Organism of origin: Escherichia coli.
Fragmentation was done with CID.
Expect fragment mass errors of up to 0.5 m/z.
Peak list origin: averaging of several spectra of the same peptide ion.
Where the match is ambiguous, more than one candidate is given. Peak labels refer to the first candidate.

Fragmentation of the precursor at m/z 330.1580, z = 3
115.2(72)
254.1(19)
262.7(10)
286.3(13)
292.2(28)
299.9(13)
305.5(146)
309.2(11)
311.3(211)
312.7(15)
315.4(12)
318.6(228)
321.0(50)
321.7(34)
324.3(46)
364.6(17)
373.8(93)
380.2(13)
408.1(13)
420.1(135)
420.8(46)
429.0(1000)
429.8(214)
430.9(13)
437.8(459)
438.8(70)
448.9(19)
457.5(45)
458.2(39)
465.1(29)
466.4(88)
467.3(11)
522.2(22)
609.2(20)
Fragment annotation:
465.1  y4
522.2  y5
373.8  y7 2+
437.8  y8 2+
292.2  y8 3+
466.4  y9 2+
311.3  y9 3+
115.2  b2
429.0  y8-H2O 2+ or y8-NH3 2+
324.3  precursor-H2O 3+
Interpretation: GGQHSGGNFK
Conf.: confident, 99%
Modifications: none
Elemental formula: C41H61N15O14
Theoretical neutral mass: 987.4522 Da
Matched intensity: 63%
Cleavages seen: 5 of 9
Residues the ladder does not order: H4-S5, G7-K10